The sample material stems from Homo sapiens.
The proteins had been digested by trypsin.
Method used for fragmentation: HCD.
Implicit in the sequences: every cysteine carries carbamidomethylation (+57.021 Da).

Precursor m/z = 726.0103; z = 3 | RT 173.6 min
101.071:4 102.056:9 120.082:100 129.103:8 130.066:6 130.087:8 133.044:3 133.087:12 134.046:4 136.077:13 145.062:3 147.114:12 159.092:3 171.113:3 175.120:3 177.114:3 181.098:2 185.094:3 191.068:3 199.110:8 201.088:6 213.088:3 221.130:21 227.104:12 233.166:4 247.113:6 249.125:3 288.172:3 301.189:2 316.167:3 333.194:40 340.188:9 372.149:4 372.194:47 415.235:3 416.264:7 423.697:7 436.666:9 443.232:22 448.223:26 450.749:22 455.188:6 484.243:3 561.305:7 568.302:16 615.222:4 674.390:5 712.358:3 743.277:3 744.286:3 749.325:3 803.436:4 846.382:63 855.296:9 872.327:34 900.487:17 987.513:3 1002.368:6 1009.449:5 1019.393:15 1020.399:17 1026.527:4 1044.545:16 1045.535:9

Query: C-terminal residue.
Lysine, i.e. K.

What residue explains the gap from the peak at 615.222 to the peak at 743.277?
The peaks are 128.055 apart, matching glutamine (Q) with residue mass 128.059.

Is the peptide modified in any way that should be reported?
Yep: deamidation on N16.

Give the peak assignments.
120.082 -> F immonium, 333.194 -> y2, 872.327 -> b7, 448.223 -> y3, 450.749 -> y7++, 900.487 -> y7, 1020.399 -> b8 isotope, 1044.545 -> y9, 568.302 -> int(PELIN[Deamidated]), 1019.393 -> b8, 227.104 -> int(PE), 147.114 -> y1, 855.296 -> b7-NH3, 340.188 -> int(PEL), 102.056 -> E immonium, 130.087 -> y1-NH3, 129.103 -> y1-H2O, 199.110 -> int(PE-CO), 561.305 -> y4, 1002.368 -> b8-NH3, 455.188 -> b4, 674.390 -> y5, 101.071 -> Q immonium, 615.222 -> b5, 803.436 -> y6, 1026.527 -> y9-H2O, 171.113 -> int(LG), 743.277 -> b6, 133.044 -> C(cam) immonium, 213.088 -> b2, 185.094 -> a2, 159.092 -> W immonium, 987.513 -> y8, 316.167 -> y2-NH3, 145.062 -> int(GS)

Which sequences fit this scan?
DPQNCQEFLGSPELIN[Deamidated]WK [very high, 99%]

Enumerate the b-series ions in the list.
b2, b4, b5, b6, b7 and b8.

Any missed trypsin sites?
Zero missed sites.

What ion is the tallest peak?
m/z 120.082 is labelled F immonium, which refers to the immonium ion of phenylalanine.

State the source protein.
Glycine N-acyltransferase (GLYAT, Q6IB77), residues 82 to 99.